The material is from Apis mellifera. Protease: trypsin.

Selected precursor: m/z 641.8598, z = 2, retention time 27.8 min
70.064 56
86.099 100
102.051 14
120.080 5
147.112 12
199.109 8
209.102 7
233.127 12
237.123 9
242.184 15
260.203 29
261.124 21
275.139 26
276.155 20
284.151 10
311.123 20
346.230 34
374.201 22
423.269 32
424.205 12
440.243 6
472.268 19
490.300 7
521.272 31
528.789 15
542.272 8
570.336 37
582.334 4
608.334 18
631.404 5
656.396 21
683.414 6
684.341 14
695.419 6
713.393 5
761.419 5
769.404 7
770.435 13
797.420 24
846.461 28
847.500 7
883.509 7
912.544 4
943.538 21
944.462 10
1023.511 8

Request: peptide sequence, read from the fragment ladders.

The neutral mass calculated from the precursor m/z 641.8598 and charge 2+ is 1281.705 Da.

Beginning at water plus a proton (19.018), read the y ions from the C-terminus:
y1 147.112: +128.094 = K
y2 260.203: +113.091 = L/I
y3 423.269: +163.066 = Y
y4 570.336: +147.067 = F
y5 683.414: +113.078 = L/I
y6 846.461: +163.047 = Y
Step from the final y ion to the whole peptide (MH+): 436.25 = a gap (residues unknown)

With a proton (1.007) as the starting point, the b ladder from the N-terminus reads:
b(n) 713.393: +712.386 = a gap (residues unknown)
b(n) 1023.511: +310.118 = a gap (could be F + Y, or M(+15.99) + Y, in either order)
MH+ minus water minus the last b ion: 241.19 = a gap (could be K + L/I, in either order)

These singly charged ions give only part of the sequence: [gap 436.25]YLFYLK. L stands for leucine or isoleucine, which have the same mass.

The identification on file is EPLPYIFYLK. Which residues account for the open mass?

Gap 436.25 -> EPLP (436.232)
Calculated mass 1281.701 Da; observed 1281.705 Da.

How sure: 99%
Ions assigned:
147.11	y(1)
260.20	y(2)
423.27	y(3)
570.34	y(4)
683.41	y(5)
846.46	y(6)
943.54	y(7)
472.27	y(7)^2+
713.39	b(6)
1023.51	b(8)
242.18	y(2)-18
199.11	a(2)
233.13	PY-28 internal
261.12	PY internal
521.27	PYIF internal
684.34	PYIFY internal
797.42	PYIFYL internal
70.06	immonium P
86.10	immonium L/I
120.08	immonium F